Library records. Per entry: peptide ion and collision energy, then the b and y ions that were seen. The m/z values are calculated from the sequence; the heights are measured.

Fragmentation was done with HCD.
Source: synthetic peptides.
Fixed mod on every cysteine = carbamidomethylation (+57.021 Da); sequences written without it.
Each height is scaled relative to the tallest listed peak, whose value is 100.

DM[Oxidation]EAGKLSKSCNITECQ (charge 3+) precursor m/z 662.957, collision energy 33
147.076 100 y1
263.070 53 b2
307.107 30 y2
392.112 43 b3
463.149 17 b4
520.171 6 b5
537.197 3 y4
612.273 3 b11^2+
648.266 5 b6
669.295 16 b12^2+
725.837 13 b13^2+
761.350 14 b7
762.861 3 y13^2+
776.361 11 b14^2+
840.882 11 b15^2+
848.382 7 b8
920.897 4 b16^2+

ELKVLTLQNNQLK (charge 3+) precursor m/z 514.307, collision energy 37
147.113 59 y1
243.134 18 b2
260.197 36 y2
371.229 39 b3
388.255 14 y3
470.297 25 b4
502.298 33 y4
583.381 20 b5
616.341 100 y5
684.429 28 b6
744.400 61 y6
857.484 21 y7

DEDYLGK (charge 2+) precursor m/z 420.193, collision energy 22
147.113 4 y1
204.134 36 y2
240.644 1 y4^2+
245.077 34 b2
317.218 15 y3
360.104 11 b3
362.679 1 y6^2+
480.282 18 y4
523.167 6 b4
595.309 100 y5
636.251 3 b5
693.273 1 b6
724.351 17 y6

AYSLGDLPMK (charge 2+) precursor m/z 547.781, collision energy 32
147.113 10 y1
235.108 51 b2
278.153 7 y2
322.140 25 b3
375.206 100 y3
387.215 2 y7^2+
430.731 1 y8^2+
435.224 1 b4
488.290 32 y4
492.245 1 b5
512.263 1 y9^2+
603.317 5 y5
607.272 1 b6
660.339 55 y6
720.356 1 b7
773.423 22 y7
860.455 80 y8
1023.518 2 y9

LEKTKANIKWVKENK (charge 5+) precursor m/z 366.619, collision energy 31
147.113 78 y1
243.134 14 b2
261.156 76 y2
309.184 15 y5^2+
390.198 66 y3
393.229 36 b7^2+
402.224 25 y6^2+
453.270 12 y11^3+
466.272 33 y7^2+
486.952 33 y12^3+
518.293 100 y4
522.814 24 y8^2+
579.835 7 y9^2+
615.354 48 y10^2+
617.362 50 y5
656.393 16 b11^2+
671.409 12 b6
785.452 11 b7
803.441 42 y6
931.536 10 y7

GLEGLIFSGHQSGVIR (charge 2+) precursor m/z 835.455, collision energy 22
171.113 5 b2
175.119 16 y1
288.203 6 y2
357.177 9 b4
444.293 6 y4
470.261 40 b5
531.325 14 y5
544.286 10 y10^2+
583.345 31 b6
600.828 29 y11^2+
657.370 8 y12^2+
659.383 15 y6
685.881 40 y13^2+
730.413 17 b7
750.402 32 y14^2+
796.442 21 y7
817.445 26 b8
853.464 38 y8
940.496 57 y9
1011.526 15 b10
1087.564 100 y10
1139.584 7 b11
1200.648 46 y11
1495.790 13 b15